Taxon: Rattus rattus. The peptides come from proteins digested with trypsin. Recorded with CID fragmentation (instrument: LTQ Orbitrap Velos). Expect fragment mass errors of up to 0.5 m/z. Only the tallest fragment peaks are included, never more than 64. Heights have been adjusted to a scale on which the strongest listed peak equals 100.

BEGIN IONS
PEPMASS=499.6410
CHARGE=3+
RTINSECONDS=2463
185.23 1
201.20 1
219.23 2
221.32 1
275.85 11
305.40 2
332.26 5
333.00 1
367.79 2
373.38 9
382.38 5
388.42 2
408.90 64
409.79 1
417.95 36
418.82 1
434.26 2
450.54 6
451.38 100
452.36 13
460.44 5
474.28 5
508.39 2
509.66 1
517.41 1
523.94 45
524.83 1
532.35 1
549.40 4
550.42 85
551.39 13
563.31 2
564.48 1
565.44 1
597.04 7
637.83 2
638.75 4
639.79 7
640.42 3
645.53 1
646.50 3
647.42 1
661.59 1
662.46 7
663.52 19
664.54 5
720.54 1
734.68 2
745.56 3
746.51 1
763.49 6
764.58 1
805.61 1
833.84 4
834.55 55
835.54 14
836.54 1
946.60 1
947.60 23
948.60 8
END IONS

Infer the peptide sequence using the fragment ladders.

The 3+ precursor ion, m/z 499.6410, has neutral mass 1495.901 Da.

y ladder (C-terminus first), start = water + proton (19.018):
y1 451.38: +432.36 = K(+304.21)
y2 550.42: +99.04 = V
y3 663.52: +113.10 = L/I
The whole peptide (MH+) lies 833.39 above the last y ion, matching a gap, perhaps K(+304.21) + P, after taking off the terminal +304.21

Beginning at a proton (1.007), read the b ions from the N-terminus:
b2 563.31: +562.30 = perhaps E + E, after taking off the terminal +304.21
b3 662.46: +99.15 = V
b4 763.49: +101.03 = T
b5 834.55: +71.06 = A
b6 947.60: +113.05 = L/I
MH+ less water exceeds the last b ion by 531.30, corresponding to a gap, perhaps K(+304.21) + V

From these steps alone: <562.30>VTALVK[+304.2054]. Mass does not tell L from I, so L stands for either.

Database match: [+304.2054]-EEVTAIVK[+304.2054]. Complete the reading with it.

The gap of 562.30 is [+304.2054]-EE, calculated 562.291.
Peptide mass: 1495.907 Da (calculated).

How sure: 0.99
Assignments: 275.85 [y2 2+] | 367.79 [y4 2+] | 373.38 [b4-H2O 2+] | 382.38 [b4 2+] | 408.90 [b5-H2O 2+] | 417.95 [b5 2+] | 451.38 [y1] | 452.36 [y1 M+1] | 474.28 [b6 2+] | 523.94 [b7 2+] | 550.42 [y2] | 551.39 [y2 M+1] | 563.31 [b2] | 646.50 [y3-NH3] | 647.42 [y3-NH3 M+1] | 662.46 [b3] | 663.52 [y3] | 664.54 [y3 M+1] | 763.49 [b4] | 764.58 [b4 M+1] | 834.55 [b5] | 947.60 [b6] | 948.60 [b6 M+1]